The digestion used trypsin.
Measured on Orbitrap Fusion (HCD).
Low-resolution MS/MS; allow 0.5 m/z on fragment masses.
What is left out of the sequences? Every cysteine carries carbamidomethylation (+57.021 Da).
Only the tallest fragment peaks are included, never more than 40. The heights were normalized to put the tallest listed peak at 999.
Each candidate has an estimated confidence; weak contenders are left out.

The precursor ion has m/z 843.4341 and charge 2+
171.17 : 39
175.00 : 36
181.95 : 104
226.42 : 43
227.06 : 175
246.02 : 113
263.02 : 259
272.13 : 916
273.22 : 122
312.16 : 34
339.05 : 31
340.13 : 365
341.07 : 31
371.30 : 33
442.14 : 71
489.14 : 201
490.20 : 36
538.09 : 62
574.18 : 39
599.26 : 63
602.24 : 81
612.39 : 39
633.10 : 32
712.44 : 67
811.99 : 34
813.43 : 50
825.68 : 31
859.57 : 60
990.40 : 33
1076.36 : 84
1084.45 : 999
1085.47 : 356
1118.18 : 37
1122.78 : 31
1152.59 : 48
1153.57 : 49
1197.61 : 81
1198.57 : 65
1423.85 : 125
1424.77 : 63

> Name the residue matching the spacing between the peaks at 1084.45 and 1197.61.
Gap of 113.16 observed, consistent with residue mass 113.08 for leucine or isoleucine (L/I).

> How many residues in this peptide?
15 residues.

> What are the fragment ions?
175.00 y1; 272.13 y2; 599.26 y5; 859.57 y7; 1084.45 y10; 1197.61 y11; 1423.85 y13; 712.44 y13^2; 263.02 b2; 489.14 b4; 602.24 b5; 246.02 b2-17; 574.18 a5; 490.20 b4 isotope; 1085.47 y10 isotope; 1198.57 y11 isotope; 1424.77 y13 isotope

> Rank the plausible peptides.
DM[Oxidation]PELPGAIFIVDPR
Probability correct: 99%
Lower-ranked matches: -

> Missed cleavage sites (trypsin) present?
None present.

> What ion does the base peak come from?
Ion: y10. m/z: 1084.45. Corresponds to the last 10 residues (PGAIFIVDPR), charge 1+.

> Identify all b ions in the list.
b2, b4 and b5.

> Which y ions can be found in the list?
y1, y2, y5, y7, y10, y11 and y13.